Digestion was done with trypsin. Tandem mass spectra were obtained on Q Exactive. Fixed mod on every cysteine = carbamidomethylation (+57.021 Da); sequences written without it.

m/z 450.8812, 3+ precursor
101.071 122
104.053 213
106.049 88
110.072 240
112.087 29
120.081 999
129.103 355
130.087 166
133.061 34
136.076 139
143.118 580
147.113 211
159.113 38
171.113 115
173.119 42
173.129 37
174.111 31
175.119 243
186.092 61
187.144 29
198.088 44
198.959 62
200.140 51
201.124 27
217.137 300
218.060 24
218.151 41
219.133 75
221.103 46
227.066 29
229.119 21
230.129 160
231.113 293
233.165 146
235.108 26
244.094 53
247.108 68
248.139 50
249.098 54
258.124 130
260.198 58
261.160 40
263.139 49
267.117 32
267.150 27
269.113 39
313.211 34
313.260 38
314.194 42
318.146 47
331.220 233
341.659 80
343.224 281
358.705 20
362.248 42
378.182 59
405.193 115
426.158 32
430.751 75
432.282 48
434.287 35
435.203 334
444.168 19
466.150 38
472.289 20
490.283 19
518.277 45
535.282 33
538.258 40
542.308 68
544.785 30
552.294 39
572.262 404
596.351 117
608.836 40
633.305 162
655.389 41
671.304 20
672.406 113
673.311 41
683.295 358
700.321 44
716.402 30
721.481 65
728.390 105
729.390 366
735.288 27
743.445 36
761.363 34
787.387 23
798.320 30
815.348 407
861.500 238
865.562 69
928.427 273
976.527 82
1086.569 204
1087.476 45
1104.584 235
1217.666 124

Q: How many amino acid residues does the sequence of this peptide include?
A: 11 residues long.

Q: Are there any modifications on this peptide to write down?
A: Modifications to report: none.

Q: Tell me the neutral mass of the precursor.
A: Taking the proton mass 1.00728 off the m/z and then multiplying by 3 gives 1349.622 Da.

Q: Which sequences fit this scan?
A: QFFLDQHGCAK (confidence 99%)

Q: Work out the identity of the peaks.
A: 101.07 is a1 | 110.07 is immonium H | 120.08 is immonium F | 129.10 is y1-18 | 130.09 is y1-17 | 147.11 is y1 | 200.14 is y2-18 | 201.12 is y2-17 | 218.15 is y2 | 248.14 is a2 | 258.12 is b2-18 | 378.18 is y3 | 405.19 is b3-18 | 426.16 is int(HGCA) | 435.20 is y4 | 518.28 is b4-18 | 538.26 is y9^2 | 572.26 is y5 | 633.31 is b5-18 | 683.30 is y6-17 | 700.32 is y6 | 761.36 is b6-18 | 798.32 is y7-17 | 815.35 is y7 | 928.43 is y8

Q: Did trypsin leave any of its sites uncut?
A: None.